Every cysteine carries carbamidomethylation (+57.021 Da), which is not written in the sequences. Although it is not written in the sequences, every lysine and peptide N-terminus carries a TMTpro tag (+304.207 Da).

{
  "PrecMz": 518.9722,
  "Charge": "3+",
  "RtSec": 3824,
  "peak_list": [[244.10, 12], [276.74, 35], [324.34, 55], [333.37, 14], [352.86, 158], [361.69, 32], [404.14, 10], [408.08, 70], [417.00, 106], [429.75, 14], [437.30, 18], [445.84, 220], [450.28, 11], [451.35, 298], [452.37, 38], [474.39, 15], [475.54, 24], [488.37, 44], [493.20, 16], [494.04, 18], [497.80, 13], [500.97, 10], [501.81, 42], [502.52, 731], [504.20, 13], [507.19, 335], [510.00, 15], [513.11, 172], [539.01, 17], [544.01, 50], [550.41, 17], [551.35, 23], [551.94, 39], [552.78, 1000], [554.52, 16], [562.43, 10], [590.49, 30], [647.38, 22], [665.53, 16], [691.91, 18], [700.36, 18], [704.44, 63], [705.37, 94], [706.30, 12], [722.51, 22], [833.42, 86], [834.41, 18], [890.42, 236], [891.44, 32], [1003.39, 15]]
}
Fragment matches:
y1: 451.35
y2^2+: 276.74
y4: 722.51
y4^2+: 361.69
b3: 590.49
b4: 705.37
b5: 833.42
b6: 890.42
b6^2+: 445.84
b7^2+: 502.52
b8^2+: 552.78
y3-H2O: 647.38
y4-H2O: 704.44
b8-H2O^2+: 544.01
y4-H2O^2+ or b4^2+: 352.86
y5-H2O^2+ or b5^2+: 417.00
precursor-H2O^3+: 513.11
y1 isotope: 452.37
b4 isotope: 706.30
b5 isotope: 834.41
b6 isotope: 891.44
Shortlist: {"GLDDQGLTK": "99%"}
PTMs: only the fixed ones
Theoretical neutral mass: 1553.8910 Da
Precursor error: +2.4 ppm
Share of listed intensity explained: 79%
From protein: Polypyrimidine tract-binding protein 2 (Ptbp2, Q91Z31)
Protein's organism: Mus musculus
Residues the ladder does not order: G1-D3

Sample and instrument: Species of origin: Mus musculus. Proteomics part of a multi-omics study of retinal aging across nine genetically diverse mouse strains (C57BL/6J, 129S1/SvImJ, NZO/HlLtJ, WSB/EiJ, CAST/EiJ, PWK/PhJ, NOD/ShiLtJ, A/J, BALB/cJ) at 4, 12 and 18+ months in both sexes. Retinal samples were randomized into TMTpro 16-plex multiplexes with a pooled carrier channel, so each run mixes strains and ages. Recorded for this sample: material: retina; mixed conditions: nine mouse strains at 4, 12 and 18 months, both sexes, plus pooled carrier channel. Digestion protease: trypsin. These are CID spectra acquired on Orbitrap Eclipse. The fragment scans are low resolution (about ±0.5 m/z).